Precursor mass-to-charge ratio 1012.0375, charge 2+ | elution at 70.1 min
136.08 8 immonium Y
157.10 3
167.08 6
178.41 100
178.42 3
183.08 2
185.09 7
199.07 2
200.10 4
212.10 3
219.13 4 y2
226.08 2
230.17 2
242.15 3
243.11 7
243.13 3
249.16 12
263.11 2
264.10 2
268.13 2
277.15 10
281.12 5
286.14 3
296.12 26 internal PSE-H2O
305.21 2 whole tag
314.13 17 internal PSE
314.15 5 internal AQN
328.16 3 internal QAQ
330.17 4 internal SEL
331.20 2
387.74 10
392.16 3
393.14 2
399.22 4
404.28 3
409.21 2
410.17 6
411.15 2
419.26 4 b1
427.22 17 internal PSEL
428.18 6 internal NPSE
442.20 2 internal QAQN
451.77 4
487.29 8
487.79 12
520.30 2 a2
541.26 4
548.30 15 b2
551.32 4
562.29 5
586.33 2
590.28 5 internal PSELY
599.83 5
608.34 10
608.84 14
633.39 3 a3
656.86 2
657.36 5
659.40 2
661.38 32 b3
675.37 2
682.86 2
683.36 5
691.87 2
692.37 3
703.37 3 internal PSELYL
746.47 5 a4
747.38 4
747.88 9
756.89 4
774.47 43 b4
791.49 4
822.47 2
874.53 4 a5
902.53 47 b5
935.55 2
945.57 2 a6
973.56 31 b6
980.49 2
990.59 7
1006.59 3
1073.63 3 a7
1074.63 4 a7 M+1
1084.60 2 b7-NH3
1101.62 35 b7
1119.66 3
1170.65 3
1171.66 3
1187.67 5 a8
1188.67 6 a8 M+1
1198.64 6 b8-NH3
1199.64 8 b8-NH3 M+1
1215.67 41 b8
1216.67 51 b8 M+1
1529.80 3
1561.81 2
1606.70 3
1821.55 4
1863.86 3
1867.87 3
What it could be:
* [TMTpro]-NELLQAQNPSELYLS (prob. 0.99)
Modified residues: a TMTpro tag on the N-terminus | Matched intensity: 55% | Bond coverage: 9 of 14 | Protein: BAG family molecular chaperone regulator 5 (BAG5, Q9UL15) | Protein positions: 291-305 | Measured neutral mass: 2022.060 Da | Residues the ladder does not order: P9-Y13, L14-S15

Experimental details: Derived from Homo sapiens. Experimental condition: strain: HCT116; material: cell lysate; extract: soluble fraction after 48-58 °C heat gradient; multiplexed treatments: water control, O-acetyl-ADP-ribose, ADP-ribose, nicotinamide, NAD, AMP (1 mM each). The digest was prepared with trypsin. Spectra were acquired by HCD fragmentation; the instrument was Orbitrap Fusion Lumos.